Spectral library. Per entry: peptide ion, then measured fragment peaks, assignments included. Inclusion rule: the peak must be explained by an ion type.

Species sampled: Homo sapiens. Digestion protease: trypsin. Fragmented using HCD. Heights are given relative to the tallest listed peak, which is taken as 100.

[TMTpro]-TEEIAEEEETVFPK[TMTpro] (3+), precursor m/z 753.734
120.0805 23 imm F
173.0916 3 int. AE-CO
173.1277 4 int. TV-CO
201.0864 18 int. AE
201.1227 4 int. TV
213.0863 13 int. ET-H2O
231.0971 7 int. ET
241.0813 24 int. EE-H2O
259.0918 25 int. EE
274.6899 18 y2++
305.2144 10 whole tag
330.1288 7 int. AEE
370.1237 5 int. EEE-H2O
388.1342 4 int. EEE
406.2635 5 b1
451.3203 36 y1
535.3051 6 b2
548.3725 100 y2
636.3511 3 a3
664.3470 52 b3
677.4294 3 y3-H2O
695.4405 35 y3
777.4302 57 b4
794.5106 4 y4
848.4673 48 b5
949.5147 3 a6
977.5089 36 b6
1106.5511 19 b7
1107.5544 21 b7 isotope
1235.5846 5 b8
1236.5897 8 b8 isotope
1447.6664 5 b10-H2O
1448.6764 7 b10-H2O isotope
How sure: near certain

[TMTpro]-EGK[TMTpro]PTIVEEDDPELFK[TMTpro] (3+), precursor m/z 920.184
199.1077 8 int. PT
227.1024 18 int. PE
305.2147 26 whole tag
340.1863 9 int. PEL
434.2578 25 b1
451.3204 63 y1
462.2948 23 b3++
490.3324 6 int. GK[TMTpro]
491.2788 7 b2
561.3441 25 b5++
598.3884 61 y2
617.8867 36 b6++
667.4206 26 b7++
711.4726 37 y3
731.9407 14 b8++
732.4435 15 b8++ isotope
796.4607 13 b9++
840.5135 11 y4
853.9760 9 b10++
895.5848 9 a3
911.4886 29 b11++
911.9918 57 b11++ isotope
923.5812 29 b3
937.5676 100 y5
1024.5404 6 b13++
1052.5889 11 y6
1167.6251 6 y7
1234.7645 5 b6
1821.9679 6 b11
1822.9779 9 b11 isotope
How sure: near certain

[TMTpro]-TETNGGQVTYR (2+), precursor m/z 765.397
136.0757 35 imm Y
175.1188 100 y1
406.2629 44 b1
535.3033 44 b2
756.8832 28 p-NH3++
780.4058 33 y7
877.4207 27 y8-NH3
992.4951 66 b7
995.4896 73 y9
1124.5345 64 y10
1355.6666 37 b10
How sure: near certain

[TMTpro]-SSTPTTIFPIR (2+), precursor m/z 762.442
112.0869 10 imm R-NH3
120.0808 20 imm F
158.0921 19 y1-NH3
175.1188 100 y1
305.2155 25 whole tag
368.2287 42 y3-NH3
385.2550 35 y3
392.2480 29 b1
479.2798 15 b2
515.2962 18 y4-NH3
532.3222 21 y4
552.3331 10 a3
562.3137 9 b3-H2O
580.3254 47 b3
753.4381 16 p-H2O++
778.4261 14 b5
861.4678 24 b6-H2O
879.4733 39 b6
944.5540 63 y8
974.5480 11 b7-H2O
992.5621 19 b7
1045.6049 19 y9
1132.6355 22 y10
1139.6257 22 b8
How sure: near certain

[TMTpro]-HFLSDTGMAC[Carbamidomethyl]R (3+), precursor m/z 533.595
110.0711 8 imm H
120.0804 100 imm F
158.0918 3 y1-NH3
175.1184 10 y1
221.6401 24 b1++
295.1747 11 b2++
305.2143 11 whole tag
318.1222 6 y2-NH3
335.1493 3 y2
389.1591 5 y3-NH3
406.1854 6 y3
414.2784 16 a1
442.2735 73 b1
537.2258 4 y4
561.3466 4 a2
589.3411 14 b2
594.2462 13 y5
695.2931 29 y6
810.3204 8 y7
897.3517 27 y8
1010.4318 6 y9
1157.5043 3 y10
How sure: near certain